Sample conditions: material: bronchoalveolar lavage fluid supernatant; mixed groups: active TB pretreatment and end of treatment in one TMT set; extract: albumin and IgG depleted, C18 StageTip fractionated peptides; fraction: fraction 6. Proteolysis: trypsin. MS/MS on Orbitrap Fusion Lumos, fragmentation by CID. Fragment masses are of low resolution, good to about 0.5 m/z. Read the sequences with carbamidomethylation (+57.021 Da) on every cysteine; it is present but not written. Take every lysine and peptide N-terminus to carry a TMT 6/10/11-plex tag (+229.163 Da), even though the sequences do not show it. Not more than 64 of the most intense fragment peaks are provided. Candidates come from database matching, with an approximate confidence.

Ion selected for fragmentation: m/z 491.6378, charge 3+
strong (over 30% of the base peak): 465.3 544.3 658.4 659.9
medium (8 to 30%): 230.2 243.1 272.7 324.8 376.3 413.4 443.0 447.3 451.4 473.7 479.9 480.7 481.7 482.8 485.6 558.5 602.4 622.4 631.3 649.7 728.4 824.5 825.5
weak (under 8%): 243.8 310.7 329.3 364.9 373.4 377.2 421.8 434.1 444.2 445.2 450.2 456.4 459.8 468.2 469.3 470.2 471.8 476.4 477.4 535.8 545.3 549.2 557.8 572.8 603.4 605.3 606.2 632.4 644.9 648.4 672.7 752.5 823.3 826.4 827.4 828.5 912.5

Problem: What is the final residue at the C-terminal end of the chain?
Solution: It is lysine (K).

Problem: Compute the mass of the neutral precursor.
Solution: From (m/z − 1.00728) × 3 we get 1471.892 Da.

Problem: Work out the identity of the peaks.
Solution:
* 376.3 = y1
* 447.3 = y2
* 544.3 = y3
* 272.7 = y3^2
* 631.3 = y4
* 728.4 = y5
* 825.5 = y6
* 413.4 = y6^2
* 572.8 = y8^2
* 329.3 = b1
* 243.1 = b2^2
* 648.4 = b3
* 324.8 = b3^2
* 373.4 = b4^2
* 421.8 = b5^2
* 465.3 = b6^2
* 468.2 = b2-NH3
* 824.5 = b5-H2O
* 912.5 = b6-NH3
* 545.3 = y3 isotope
* 632.4 = y4 isotope
* 826.4 = y6 isotope

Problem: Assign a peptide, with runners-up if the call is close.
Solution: VRYPPSPAK
Estimated confidence: very strong